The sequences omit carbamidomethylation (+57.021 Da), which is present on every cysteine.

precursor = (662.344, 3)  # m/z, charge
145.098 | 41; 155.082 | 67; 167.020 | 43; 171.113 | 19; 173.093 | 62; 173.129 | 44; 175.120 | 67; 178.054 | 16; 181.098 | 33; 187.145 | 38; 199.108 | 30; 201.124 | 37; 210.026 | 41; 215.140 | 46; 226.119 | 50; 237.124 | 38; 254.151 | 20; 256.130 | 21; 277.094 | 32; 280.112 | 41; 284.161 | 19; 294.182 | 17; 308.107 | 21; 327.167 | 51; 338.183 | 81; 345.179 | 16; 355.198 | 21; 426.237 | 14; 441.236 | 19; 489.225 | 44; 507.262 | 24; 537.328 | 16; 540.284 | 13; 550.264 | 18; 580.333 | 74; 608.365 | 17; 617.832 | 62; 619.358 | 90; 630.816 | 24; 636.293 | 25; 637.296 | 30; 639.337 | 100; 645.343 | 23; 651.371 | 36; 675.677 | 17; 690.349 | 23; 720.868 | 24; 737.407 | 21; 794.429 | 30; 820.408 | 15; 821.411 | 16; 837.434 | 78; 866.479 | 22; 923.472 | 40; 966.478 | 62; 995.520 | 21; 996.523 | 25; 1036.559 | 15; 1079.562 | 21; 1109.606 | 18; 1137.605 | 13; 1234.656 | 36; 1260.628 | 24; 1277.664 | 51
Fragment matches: none made
Peptide: no confident match
Precursor neutral mass: 1984.010 Da

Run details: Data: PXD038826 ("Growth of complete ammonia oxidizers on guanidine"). The sample was sourced from Candidatus Nitrospira inopinata. The sample was digested using trypsin. Acquired on Q Exactive HF with HCD.